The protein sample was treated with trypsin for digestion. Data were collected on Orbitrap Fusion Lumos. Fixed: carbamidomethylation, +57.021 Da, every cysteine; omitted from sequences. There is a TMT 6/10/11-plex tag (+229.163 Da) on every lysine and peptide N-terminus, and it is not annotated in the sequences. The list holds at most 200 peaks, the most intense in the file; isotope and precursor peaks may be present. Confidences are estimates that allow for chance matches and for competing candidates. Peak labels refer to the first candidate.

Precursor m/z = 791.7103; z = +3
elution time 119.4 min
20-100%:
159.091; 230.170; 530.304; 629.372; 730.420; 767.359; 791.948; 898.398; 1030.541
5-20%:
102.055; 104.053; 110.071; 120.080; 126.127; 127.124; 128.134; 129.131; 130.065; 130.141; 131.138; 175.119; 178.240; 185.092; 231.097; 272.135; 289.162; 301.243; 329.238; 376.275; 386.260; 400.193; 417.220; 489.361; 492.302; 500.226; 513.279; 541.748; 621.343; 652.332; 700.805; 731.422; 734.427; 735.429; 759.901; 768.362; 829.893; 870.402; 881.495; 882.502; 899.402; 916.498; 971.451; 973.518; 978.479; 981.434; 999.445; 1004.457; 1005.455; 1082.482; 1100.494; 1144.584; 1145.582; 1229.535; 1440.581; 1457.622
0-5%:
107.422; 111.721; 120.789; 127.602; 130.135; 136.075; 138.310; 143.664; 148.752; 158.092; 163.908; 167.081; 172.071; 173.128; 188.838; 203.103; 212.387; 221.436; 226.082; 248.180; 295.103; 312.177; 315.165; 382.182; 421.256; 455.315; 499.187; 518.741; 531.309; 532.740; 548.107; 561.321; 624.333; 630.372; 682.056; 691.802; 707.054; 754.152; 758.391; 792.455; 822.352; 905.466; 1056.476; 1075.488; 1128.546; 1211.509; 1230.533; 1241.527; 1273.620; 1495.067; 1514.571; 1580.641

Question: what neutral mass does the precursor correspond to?
2372.109 Da, found by subtracting 1.00728 from the m/z and multiplying the difference by 3.

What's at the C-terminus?
R = arginine.

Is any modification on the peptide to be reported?
Negative.

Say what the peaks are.
102.055: imm(E), 104.053: imm(M), 126.127: reporter, 127.124: reporter, 128.134: reporter, 129.131: reporter, 130.135: reporter, 130.141: reporter, 131.138: reporter, 136.075: imm(Y), 158.092: y1-NH3, 159.091: imm(W), 172.071: internal NG, 175.119: y1, 185.092: internal TT-H2O, 203.103: internal TT, 230.170: whole tag, 231.097: internal TE, 272.135: y2-NH3, 289.162: y2, 301.243: a1, 329.238: b1, 400.193: y3-NH3, 417.220: y3, 492.302: b2, 513.279: y4-NH3, 530.304: y4, 531.309: y4 M+1, 624.333: a3, 629.372: y5, 630.372: y5 M+1, 652.332: b3, 730.420: y6, 731.422: y6 M+1, 767.359: b4, 768.362: b4 M+1, 870.402: a5, 898.398: b5, 899.402: b5 M+1, 916.498: y7, 971.451: a6, 973.518: y8, 981.434: b6-H2O, 999.445: b6, 1030.541: y9, 1082.482: b7-H2O, 1100.494: b7, 1144.584: y10, 1145.582: y10 M+1, 1229.535: b8, 1230.533: b8 M+1, 1273.620: y11, 1457.622: b11

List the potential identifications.
VYCDMTTENGGWTVIQNR
Probability correct: 0.99
Also possible: none close

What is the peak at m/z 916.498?
The peak at m/z 916.498 is the ion y7, which here means the last 7 residues (WTVIQNR), charge 1+.